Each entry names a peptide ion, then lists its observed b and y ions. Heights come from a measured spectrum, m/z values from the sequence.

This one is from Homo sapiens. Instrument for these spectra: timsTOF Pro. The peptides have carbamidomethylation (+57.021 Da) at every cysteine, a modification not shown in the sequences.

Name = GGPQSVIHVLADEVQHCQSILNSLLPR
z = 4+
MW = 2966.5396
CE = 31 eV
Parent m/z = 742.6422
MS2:
385.256 | 553 = y3
585.372 | 562 = y5
699.415 | 737 = y6
719.385 | 640 = y12 2+
812.499 | 623 = y7
978.473 | 79 = b18 2+
990.502 | 1000 = y17 2+
1012.615 | 518 = y9
1565.822 | 272 = y13
$$$$

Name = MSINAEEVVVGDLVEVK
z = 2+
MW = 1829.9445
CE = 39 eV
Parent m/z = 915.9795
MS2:
446.207 | 571 = b4
517.244 | 476 = b5
646.286 | 272 = b6
759.425 | 646 = y7
775.329 | 156 = b7
858.493 | 1000 = y8
957.562 | 483 = y9
1056.630 | 483 = y10
1456.735 | 150 = b14
$$$$

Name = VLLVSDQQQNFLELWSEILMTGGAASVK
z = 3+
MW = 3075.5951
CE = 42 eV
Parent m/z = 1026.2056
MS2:
589.330 | 606 = y7
690.378 | 660 = y8
725.374 | 1000 = y14 2+
821.419 | 638 = y9
1011.547 | 564 = b9
$$$$

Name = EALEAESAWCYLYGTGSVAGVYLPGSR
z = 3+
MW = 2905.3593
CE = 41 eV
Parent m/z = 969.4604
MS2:
314.171 | 277 = b3
416.225 | 813 = y4
443.214 | 459 = b4
460.253 | 736 = y9 2+
514.251 | 241 = b5
529.309 | 482 = y5
553.304 | 396 = y11 2+
643.293 | 209 = b6
692.373 | 1000 = y6
730.325 | 441 = b7
742.381 | 400 = y15 2+
791.441 | 627 = y7
798.923 | 405 = y16 2+
801.362 | 455 = b8
848.462 | 623 = y8
880.454 | 336 = y17 2+
919.500 | 364 = y9
987.442 | 177 = b9
1018.568 | 314 = y10
1105.600 | 264 = y11
1147.472 | 236 = b10
1162.621 | 177 = y12
1197.065 | 232 = y22 2+
1310.536 | 41 = b11
1320.691 | 391 = y14
1423.620 | 155 = b12
1596.838 | 114 = y16
$$$$

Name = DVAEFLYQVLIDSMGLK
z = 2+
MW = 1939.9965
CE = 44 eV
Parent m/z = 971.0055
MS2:
215.103 | 378 = b2
286.140 | 468 = b3
317.218 | 178 = y3
415.182 | 290 = b4
448.259 | 311 = y4
535.291 | 435 = y5
562.251 | 1000 = b5
650.318 | 236 = y6
675.335 | 136 = b6
763.402 | 257 = y7
838.398 | 193 = b7
876.486 | 381 = y8
966.457 | 332 = b8
975.554 | 106 = y9
1065.525 | 360 = b9
1103.613 | 175 = y10
1178.609 | 239 = b10
1266.676 | 266 = y11
1379.760 | 124 = y12
$$$$

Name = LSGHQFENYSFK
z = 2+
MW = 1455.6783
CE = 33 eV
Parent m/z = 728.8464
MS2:
294.181 | 543 = y2
381.213 | 979 = y3
395.204 | 586 = b4
523.262 | 536 = b5
544.277 | 1000 = y4
658.320 | 436 = y5
670.331 | 707 = b6
787.362 | 186 = y6
799.373 | 628 = b7
913.416 | 586 = b8
934.430 | 364 = y7
1062.489 | 343 = y8
1076.480 | 279 = b9
$$$$

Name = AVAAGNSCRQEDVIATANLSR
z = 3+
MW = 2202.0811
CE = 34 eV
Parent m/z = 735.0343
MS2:
242.150 | 746 = b3
262.151 | 154 = y2
313.187 | 500 = b4
370.208 | 685 = b5
489.278 | 369 = y4
560.315 | 861 = y5
571.283 | 477 = b7
630.275 | 869 = b12 2+
661.363 | 546 = y6
679.810 | 831 = b13 2+
732.400 | 577 = y7
736.352 | 754 = b14 2+
736.894 | 485 = y13 2+
845.484 | 623 = y8
860.426 | 615 = y15 2+
917.447 | 877 = y16 2+
944.552 | 531 = y9
945.958 | 1000 = y17 2+
981.477 | 723 = y18 2+
1016.995 | 762 = y19 2+
$$$$

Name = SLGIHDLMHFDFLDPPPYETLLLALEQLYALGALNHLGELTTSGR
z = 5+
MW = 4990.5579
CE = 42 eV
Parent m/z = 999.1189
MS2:
201.123 | 1000 = b2
261.138 | 60 = y5 2+
623.315 | 503 = b6
634.352 | 395 = y6
684.865 | 557 = y13 2+
713.376 | 569 = y14 2+
736.399 | 120 = b7
805.436 | 270 = y16 2+
820.416 | 473 = y8
821.390 | 503 = b14 2+
886.968 | 515 = y17 2+
1072.061 | 54 = y20 2+
1164.121 | 778 = y22 2+
1266.594 | 593 = b11
1277.205 | 688 = y24 2+
$$$$

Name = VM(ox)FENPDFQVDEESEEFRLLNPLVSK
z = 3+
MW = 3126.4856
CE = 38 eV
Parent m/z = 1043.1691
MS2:
394.180 | 680 = b3
523.222 | 1000 = b4
637.265 | 273 = b5
658.390 | 467 = y11 2+
734.318 | 874 = b6
830.949 | 626 = y14 2+
996.413 | 367 = b8
1246.121 | 200 = y21 2+
1303.143 | 407 = y22 2+
1367.664 | 240 = y23 2+
1447.681 | 467 = b24 2+
$$$$

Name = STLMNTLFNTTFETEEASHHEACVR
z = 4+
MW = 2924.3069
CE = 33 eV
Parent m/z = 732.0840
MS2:
302.171 | 689 = b3
386.182 | 430 = y6 2+
433.212 | 408 = b4
434.218 | 502 = y3
505.255 | 311 = y4
547.254 | 243 = b5
598.267 | 745 = y10 2+
634.298 | 213 = y5
648.302 | 643 = b6
662.789 | 498 = y11 2+
713.312 | 1000 = y12 2+
761.386 | 234 = b7
771.357 | 192 = y6
777.834 | 481 = y13 2+
851.368 | 251 = y14 2+
901.892 | 562 = y15 2+
908.416 | 392 = y7
908.455 | 192 = b8
952.416 | 400 = y16 2+
995.448 | 434 = y8
1009.437 | 268 = y17 2+
1066.485 | 38 = y9
1082.971 | 408 = y18 2+
1139.513 | 447 = y19 2+
1190.037 | 238 = y20 2+
1247.059 | 89 = y21 2+
$$$$

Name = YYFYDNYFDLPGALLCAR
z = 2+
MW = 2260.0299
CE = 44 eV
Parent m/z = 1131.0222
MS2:
327.134 | 920 = b2
406.187 | 788 = y3
519.271 | 387 = y4
632.355 | 737 = y5
637.266 | 328 = b4
752.293 | 423 = b5
857.466 | 1000 = y8
866.336 | 409 = b6
970.550 | 365 = y9
1029.399 | 649 = b7
1085.577 | 277 = y10
1232.646 | 255 = y11
1291.494 | 234 = b9
1624.779 | 285 = y14
$$$$

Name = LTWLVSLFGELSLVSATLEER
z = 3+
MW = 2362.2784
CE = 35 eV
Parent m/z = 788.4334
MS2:
304.162 | 27 = y2
401.218 | 408 = b3
433.204 | 385 = y3
452.740 | 323 = y8 2+
509.282 | 229 = y9 2+
514.302 | 172 = b4
546.288 | 468 = y4
613.371 | 627 = b5
647.336 | 266 = y5
700.403 | 117 = b6
718.373 | 480 = y6
805.405 | 1000 = y7
813.487 | 256 = b7
875.965 | 234 = y16 2+
904.473 | 522 = y8
925.499 | 152 = y17 2+
960.555 | 209 = b8
1017.557 | 144 = y9
1017.577 | 127 = b9
1104.589 | 169 = y10
1146.619 | 239 = b10
1217.674 | 311 = y11
1259.703 | 139 = b11
1550.806 | 142 = y14
$$$$